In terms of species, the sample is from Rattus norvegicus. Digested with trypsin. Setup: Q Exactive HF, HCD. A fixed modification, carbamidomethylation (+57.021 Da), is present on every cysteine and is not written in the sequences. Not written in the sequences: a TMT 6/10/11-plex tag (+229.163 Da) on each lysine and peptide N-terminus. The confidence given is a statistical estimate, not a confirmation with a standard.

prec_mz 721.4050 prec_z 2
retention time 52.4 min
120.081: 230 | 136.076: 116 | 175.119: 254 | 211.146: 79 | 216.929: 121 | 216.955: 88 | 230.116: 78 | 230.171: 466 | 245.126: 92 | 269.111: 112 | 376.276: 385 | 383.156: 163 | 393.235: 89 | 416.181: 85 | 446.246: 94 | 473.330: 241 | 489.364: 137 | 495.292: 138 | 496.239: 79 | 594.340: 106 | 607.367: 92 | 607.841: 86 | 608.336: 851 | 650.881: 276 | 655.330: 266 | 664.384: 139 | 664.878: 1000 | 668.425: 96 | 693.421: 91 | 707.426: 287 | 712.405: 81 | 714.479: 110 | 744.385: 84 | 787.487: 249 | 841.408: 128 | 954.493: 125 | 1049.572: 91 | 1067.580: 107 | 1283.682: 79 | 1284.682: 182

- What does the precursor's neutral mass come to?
  Taking the proton mass 1.00728 off the m/z and then multiplying by 2 gives 1440.795 Da.

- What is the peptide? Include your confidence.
  YFDWILISR (almost certain, 99%)

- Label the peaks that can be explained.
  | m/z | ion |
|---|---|
| 175.119 | y1 |
| 787.487 | y6 |
| 1049.572 | y8 |
| 393.235 | b1 |
| 655.330 | b3 |
| 841.408 | b4 |
| 954.493 | b5 |
| 1067.580 | b6 |
| 245.126 | y2-17 |
| 712.405 | prec-18^2+ |
| 120.081 | imm(F) |
| 136.076 | imm(Y) |
| 230.171 | tag ion |

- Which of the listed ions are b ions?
  b1, b3, b4, b5 and b6.

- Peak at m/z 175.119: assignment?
  At m/z 175.119 the ion is y1, which denotes the last residue (R), charge 1+.

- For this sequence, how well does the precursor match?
  Calculated m/z 721.4057 implies an error of -1.0 ppm.

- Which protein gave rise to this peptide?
  Phosphatidylinositol-3-phosphatase SAC1 (Sacm1l, Q9ES21), residues 205 to 213.